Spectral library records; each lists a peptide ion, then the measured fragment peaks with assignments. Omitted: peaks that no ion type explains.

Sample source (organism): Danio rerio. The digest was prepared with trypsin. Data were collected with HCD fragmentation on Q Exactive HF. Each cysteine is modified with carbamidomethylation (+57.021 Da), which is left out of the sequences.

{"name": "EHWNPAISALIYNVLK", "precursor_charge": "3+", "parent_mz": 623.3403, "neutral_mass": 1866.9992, "data": [[110.072, 59, "H immonium"], [129.103, 77, "y1-H2O"], [130.087, 24, "y1-NH3"], [136.076, 84, "Y immonium"], [147.113, 40, "y1"], [159.078, 15, "internal SA"], [159.092, 26, "W immonium"], [183.113, 19, "internal IS-H2O"], [199.181, 33, "internal LI-CO"], [201.124, 16, "internal IS"], [227.176, 18, "internal LI"], [242.189, 12, "y2-H2O"], [260.198, 22, "y2"], [272.163, 11, "internal AIS"], [278.114, 13, "internal YN"], [332.646, 27, "b5++"], [368.165, 27, "b6++"], [377.182, 16, "internal YNV"], [391.196, 12, "internal IYN"], [453.191, 16, "b3"], [459.216, 21, "b8-H2O++"], [473.310, 19, "y4"], [490.267, 21, "internal IYNV"], [549.221, 25, "b4-H2O"], [560.280, 11, "b10++"], [567.232, 100, "b4"], [619.346, 13, "y5-NH3"], [636.371, 68, "y5"], [735.325, 66, "b6"], [749.461, 60, "y6"], [848.414, 17, "b7"], [862.541, 44, "y7"], [917.440, 15, "b8-H2O"], [933.566, 13, "y8"], [988.470, 13, "b9-H2O"], [1006.471, 15, "b9"], [1020.612, 38, "y9"], [1133.696, 17, "y10"]]}
Confidence in the match: 99%

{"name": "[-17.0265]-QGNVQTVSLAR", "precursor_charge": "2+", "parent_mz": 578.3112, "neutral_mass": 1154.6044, "data": [[175.120, 53, "y1"], [283.105, 69, "b3"], [354.176, 83, "a4"], [382.172, 60, "b4"], [446.272, 80, "y4"], [545.339, 37, "y5"], [593.265, 26, "b6-H2O"], [646.391, 100, "y6"], [756.436, 21, "y7-H2O"], [774.450, 79, "y7"]]}
Confidence in the match: 99%

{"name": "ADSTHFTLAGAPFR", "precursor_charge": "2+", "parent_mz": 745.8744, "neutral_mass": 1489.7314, "data": [[110.072, 71, "H immonium"], [120.081, 16, "F immonium"], [175.119, 19, "y1"], [187.072, 8, "b2"], [239.115, 12, "internal TH"], [285.136, 13, "internal HF"], [402.213, 15, "y3-NH3"], [419.241, 15, "y3"], [484.219, 40, "a5"], [494.200, 15, "b5-H2O"], [512.210, 29, "b5"], [547.302, 21, "y5"], [558.801, 28, "y10++"], [618.334, 41, "y6"], [652.843, 11, "y12++"], [653.347, 11, "y12++ iso1"], [659.280, 17, "b6"], [731.421, 28, "y7"], [736.873, 17, "prec-H2O++"], [760.333, 14, "b7"], [832.471, 93, "y8"], [944.447, 8, "b9"], [979.537, 100, "y9"], [1072.506, 8, "b11"], [1116.588, 21, "y10"]]}
Confidence in the match: 99%